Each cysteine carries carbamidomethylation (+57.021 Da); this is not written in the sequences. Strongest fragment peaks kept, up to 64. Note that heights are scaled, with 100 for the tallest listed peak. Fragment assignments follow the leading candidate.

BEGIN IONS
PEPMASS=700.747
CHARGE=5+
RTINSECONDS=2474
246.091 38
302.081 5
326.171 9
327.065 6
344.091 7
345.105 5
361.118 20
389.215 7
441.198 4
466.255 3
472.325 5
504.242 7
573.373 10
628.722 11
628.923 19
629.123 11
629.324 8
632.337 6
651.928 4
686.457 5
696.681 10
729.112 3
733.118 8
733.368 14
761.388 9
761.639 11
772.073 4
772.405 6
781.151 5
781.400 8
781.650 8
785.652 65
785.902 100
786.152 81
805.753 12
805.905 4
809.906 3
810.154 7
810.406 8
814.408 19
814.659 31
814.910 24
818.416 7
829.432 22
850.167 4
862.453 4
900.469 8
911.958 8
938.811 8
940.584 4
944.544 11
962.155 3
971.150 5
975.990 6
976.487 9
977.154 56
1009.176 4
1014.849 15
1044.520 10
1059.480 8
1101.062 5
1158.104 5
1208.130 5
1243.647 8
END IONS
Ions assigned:
y3 +VDR: 389.22
y4 +D: 504.24
y5 +K: 632.34
y6 +W: 818.42
y7++ +L: 466.26
y15++: 911.96
y16++ +Q: 975.99
y17++ +H: 1044.52
y17+++: 696.68
y18++ +L: 1101.06
y19+++ +L: 772.07
y20++ +T: 1208.13
y20+++: 805.75
y21++ +A: 1243.65
y21+++: 829.43
y22+++ +V: 862.45
y23+++ +N: 900.47
y24+++ +D: 938.81
y25+++ +N(deam): 977.15
y26+++ +L: 1014.85
y27^5 +P: 628.72
b2 +NM: 246.09
b3 +D: 361.12
b3-NH3: 344.09
internal-DPL: 326.17
internal-N(deam)DN: 345.11
internal-DPLN(deam): 441.20
y27^5 iso1: 628.92
y27^5 iso2: 629.12
y27^5 iso3: 629.32
y19+++ iso1: 772.41
y16++ iso1: 976.49
Leading candidate: NMDPLN(deam)DNVATLLHQSSDRFVAELWKDVDR (confidence 35%); NMDPLNDN(deam)VATLLHQSSDRFVAELWKDVDR (confidence 30%); NMDPLNDNVATLLHQSSDRFVAELWKDVDR selected as M+1 (confidence 30%)
Protein: Myosin-10 (MYH10, P35580)
Residues: 595-624
Organism: Homo sapiens
Neutral mass: 3498.699 Da

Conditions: The sample was taken from Homo sapiens. enzyme=trypsin. Acquired with HCD fragmentation.